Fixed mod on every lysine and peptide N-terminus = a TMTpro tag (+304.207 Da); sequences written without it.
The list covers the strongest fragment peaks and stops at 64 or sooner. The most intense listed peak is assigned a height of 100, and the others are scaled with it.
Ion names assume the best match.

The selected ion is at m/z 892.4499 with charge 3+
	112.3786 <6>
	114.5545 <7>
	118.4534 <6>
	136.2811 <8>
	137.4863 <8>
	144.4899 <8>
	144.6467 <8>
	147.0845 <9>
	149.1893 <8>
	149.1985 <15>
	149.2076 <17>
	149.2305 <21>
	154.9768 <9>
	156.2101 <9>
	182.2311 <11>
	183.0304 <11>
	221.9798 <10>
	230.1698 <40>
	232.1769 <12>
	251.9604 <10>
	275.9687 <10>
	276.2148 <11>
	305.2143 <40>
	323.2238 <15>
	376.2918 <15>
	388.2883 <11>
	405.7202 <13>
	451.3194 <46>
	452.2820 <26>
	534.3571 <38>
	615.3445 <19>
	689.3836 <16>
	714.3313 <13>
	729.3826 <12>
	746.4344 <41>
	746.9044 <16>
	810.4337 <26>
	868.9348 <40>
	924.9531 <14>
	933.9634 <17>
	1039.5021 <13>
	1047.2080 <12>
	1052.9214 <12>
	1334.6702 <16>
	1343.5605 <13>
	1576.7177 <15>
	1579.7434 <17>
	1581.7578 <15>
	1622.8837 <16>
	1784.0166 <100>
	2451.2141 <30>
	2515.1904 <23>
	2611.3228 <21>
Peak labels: 451.3194 [y1] | 810.4337 [y4] | 405.7202 [y4 2+] | 452.2820 [b1] | 615.3445 [b2] | 729.3826 [b3] | 689.3836 [b6 2+] | 746.9044 [b7 2+] | 868.9348 [b9 2+] | 1039.5021 [b12 2+] | 534.3571 [y2-CH4SO] | 746.4344 [y4-CH4SO] | 305.2143 [whole tag]
Peptide call: FYNKSEDEDEPDM(ox)K
Confidence: firm
Modified residues: oxidation on M13; Precursor error: +0.9 ppm; Share of listed intensity explained: 35%; Cleavages seen: 9 of 13; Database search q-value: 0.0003; Protein: Ryanodine receptor 1 (Ryr1, E9PZQ0); Location: 4860-4873; Species: Mus musculus; Observed mass: 2674.328 Da; Order not shown by the fragments: K4-E6, E8-D9, P11-D12

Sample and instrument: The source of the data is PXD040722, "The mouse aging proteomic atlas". The origin of the sample is Mus musculus. The sample: strain: C57BL/6J; genotype: wild type; mixed in run: ages 6, 15, 24 and 30 months. The peptides come from proteins digested with trypsin. MS used: Orbitrap Fusion Lumos.